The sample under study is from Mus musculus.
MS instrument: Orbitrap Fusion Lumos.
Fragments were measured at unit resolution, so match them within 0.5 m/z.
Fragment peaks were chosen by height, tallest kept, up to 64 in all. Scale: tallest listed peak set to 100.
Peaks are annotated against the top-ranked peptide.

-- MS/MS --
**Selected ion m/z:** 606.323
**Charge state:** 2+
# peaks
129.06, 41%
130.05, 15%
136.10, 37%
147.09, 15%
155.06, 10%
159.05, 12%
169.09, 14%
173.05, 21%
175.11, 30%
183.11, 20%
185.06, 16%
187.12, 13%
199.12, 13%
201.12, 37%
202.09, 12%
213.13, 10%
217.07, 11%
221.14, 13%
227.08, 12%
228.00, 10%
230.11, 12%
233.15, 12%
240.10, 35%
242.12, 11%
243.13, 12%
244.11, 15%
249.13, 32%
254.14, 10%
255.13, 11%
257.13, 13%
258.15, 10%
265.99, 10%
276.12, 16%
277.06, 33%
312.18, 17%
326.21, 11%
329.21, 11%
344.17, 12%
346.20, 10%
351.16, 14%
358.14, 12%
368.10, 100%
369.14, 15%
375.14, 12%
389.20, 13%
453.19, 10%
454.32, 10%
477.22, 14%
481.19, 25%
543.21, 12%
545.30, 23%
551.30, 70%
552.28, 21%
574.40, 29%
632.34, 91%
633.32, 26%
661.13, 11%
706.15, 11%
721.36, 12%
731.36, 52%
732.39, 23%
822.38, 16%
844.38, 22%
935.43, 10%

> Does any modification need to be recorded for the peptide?
Yes. On the peptide: cyclisation to pyroglutamate on the N-terminus.

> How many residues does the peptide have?
11 residues.

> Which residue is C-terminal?
Arginine (R).

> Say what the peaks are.
y1 at 175.11; b2 at 240.10; b3-NH3 at 351.16; y3-NH3 at 358.14; b3 at 368.10; b3 13C at 369.14; y3 at 375.14; a4 at 453.19; b4 at 481.19; y5 at 545.30; y10 2+ at 551.30; y6 at 632.34; y6 13C at 633.32; y7 at 731.36; y7 13C at 732.39; y8 at 844.38

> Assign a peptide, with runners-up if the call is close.
1. [-17.0265]-QQQLVSGLAER [confident, 99%]

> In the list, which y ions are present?
y1, y3, y5, y6, y7, y8 and y10.